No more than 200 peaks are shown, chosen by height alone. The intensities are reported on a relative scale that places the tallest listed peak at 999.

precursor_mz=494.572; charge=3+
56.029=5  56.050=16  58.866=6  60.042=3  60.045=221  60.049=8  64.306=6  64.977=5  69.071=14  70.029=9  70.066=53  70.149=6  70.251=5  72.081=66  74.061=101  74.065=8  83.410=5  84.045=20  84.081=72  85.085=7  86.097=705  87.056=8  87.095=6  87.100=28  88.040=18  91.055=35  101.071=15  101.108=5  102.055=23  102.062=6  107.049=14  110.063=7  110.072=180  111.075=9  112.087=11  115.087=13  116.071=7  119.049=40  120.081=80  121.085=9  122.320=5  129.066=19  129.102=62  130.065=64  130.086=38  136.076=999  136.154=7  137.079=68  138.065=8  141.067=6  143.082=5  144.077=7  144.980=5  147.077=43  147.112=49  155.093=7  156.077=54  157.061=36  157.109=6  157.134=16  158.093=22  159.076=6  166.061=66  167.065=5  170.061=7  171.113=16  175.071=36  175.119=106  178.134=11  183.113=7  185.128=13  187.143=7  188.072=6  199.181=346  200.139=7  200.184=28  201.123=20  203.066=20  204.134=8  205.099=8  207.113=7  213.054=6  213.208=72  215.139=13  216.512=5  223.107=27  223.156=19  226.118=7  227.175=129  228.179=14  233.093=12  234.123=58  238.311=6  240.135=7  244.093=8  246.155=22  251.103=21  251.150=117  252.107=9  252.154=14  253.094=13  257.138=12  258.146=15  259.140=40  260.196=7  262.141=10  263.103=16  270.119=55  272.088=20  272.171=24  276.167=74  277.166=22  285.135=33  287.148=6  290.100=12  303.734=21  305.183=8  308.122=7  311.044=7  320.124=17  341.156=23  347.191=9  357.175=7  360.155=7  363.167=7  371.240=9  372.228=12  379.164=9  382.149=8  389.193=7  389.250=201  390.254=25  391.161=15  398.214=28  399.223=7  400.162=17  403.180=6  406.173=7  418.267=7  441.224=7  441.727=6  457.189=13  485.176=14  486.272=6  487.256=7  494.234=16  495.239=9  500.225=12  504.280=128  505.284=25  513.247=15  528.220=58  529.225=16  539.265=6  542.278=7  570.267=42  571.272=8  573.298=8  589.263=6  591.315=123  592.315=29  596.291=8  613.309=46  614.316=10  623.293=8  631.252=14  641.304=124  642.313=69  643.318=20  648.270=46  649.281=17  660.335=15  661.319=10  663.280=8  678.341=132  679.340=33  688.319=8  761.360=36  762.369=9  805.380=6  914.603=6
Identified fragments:
y1 +R: 175.119
y2 +T: 276.167
y3 +L: 389.250
y4 +D: 504.280
y5 +S: 591.315
y6 +S: 678.341
b2 +IH: 251.150
b3 +F: 398.214
b4 +D: 513.247
b5 +G: 570.267
b6 +A: 641.304
y1-H2O: 157.109
y1-NH3: 158.093
y2-NH3: 259.140
y3-H2O: 371.240
y3-NH3: 372.228
y4-H2O: 486.272
y4-NH3: 487.256
y5-H2O: 573.298
y6-H2O: 660.335
y6-NH3: 661.319
b6-H2O: 623.293
a2: 223.156
a6: 613.309
int GA-CO: 101.071
int GA: 129.066
int SS-CO: 147.077
int SS-H2O: 157.061
int SS: 175.071
int LT-CO: 187.143
int SD: 203.066
int LT: 215.139
int YS-CO: 223.107
int YS-H2O: 233.093
int DGA: 244.093
int YS: 251.103
int HF-CO: 257.138
int FD: 263.103
int SSD-H2O: 272.088
int HF: 285.135
int SSD: 290.100
int FDG: 320.124
int GAYS: 379.164
int FDGA: 391.161
int HFD: 400.162
int SSDL: 403.180
imm. S: 60.045
imm. T: 74.061
imm. L/I: 86.097
imm. D: 88.040
imm. H: 110.072
imm. R-NH3: 112.087
imm. F: 120.081
imm. Y: 136.076
imm. L/I 13C: 87.100
imm. H 13C: 111.075
imm. F 13C: 121.085
imm. Y 13C: 137.079
int YS 13C: 252.107
b2 13C: 252.154
y3 13C: 390.254
y4 13C: 505.284
b5 13C: 571.272
y5 13C: 592.315
a6 13C: 614.316
b6 13C: 642.313
b6 13C2: 643.318
y6 13C: 679.340
Best candidate: IHFDGAYSSDLTR
How sure: 99%
Other contenders: none found
Mods: none
Calculated monoisotopic mass: 1480.6947 Da
Explained intensity: 65%
Bond coverage: 11 of 12
From protein: Broad specificity phosphatase PhoE (PhoE) (FTRO_0060940, A0A3F3H0P5)
Location: 48-60
Taxon: Fructobacillus tropaeoli
Neutral mass: 1480.694 Da

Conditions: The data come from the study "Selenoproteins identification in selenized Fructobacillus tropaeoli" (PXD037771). Sample origin: Fructobacillus tropaeoli. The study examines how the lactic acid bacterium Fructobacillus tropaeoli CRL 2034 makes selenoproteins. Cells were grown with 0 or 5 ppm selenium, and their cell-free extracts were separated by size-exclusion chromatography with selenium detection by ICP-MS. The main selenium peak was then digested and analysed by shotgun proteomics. Sample conditions: strain: CRL 2034; material: cell-free extract; medium: MRSf; time: 24 h growth; extract: size-exclusion chromatography selenium peak fraction, trypsin digest. Cleavage enzyme: trypsin. Mass spectrometer: Q Exactive HF. Fragmentation method: HCD.